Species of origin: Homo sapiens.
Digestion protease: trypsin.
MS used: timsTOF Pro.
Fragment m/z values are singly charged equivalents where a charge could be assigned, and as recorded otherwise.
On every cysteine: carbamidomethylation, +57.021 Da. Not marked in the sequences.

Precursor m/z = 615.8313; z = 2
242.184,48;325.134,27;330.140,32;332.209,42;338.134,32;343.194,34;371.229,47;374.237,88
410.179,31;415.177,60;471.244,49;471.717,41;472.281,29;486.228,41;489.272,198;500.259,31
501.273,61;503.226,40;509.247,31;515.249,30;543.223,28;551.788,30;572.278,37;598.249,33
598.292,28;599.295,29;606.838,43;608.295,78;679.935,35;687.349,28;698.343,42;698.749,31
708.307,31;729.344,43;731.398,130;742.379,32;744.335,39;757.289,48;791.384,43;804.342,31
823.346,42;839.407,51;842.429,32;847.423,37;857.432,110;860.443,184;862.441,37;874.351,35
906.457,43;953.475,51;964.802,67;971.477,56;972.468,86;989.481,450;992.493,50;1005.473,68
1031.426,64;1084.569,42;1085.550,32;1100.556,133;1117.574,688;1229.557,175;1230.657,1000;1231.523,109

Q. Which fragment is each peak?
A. p (1230.657); y9 (1117.574); y8 (989.481); y4 (489.272); y7 (860.443); y9-NH3 (1100.556); y6 (731.398); b7 (857.432); y3 (374.237); y8-NH3 (972.468); y8-H2O (971.477); b8-NH3 (953.475); b7-H2O (839.407); internal LEDL (471.244); b2 (242.184); b3 (371.229); p-H2O^2 (606.838); b9 (1084.569); y8-H2O^2 (486.228); y7-H2O (842.429)

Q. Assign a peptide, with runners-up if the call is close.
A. IKEELEDLNK
Match probability: 0.99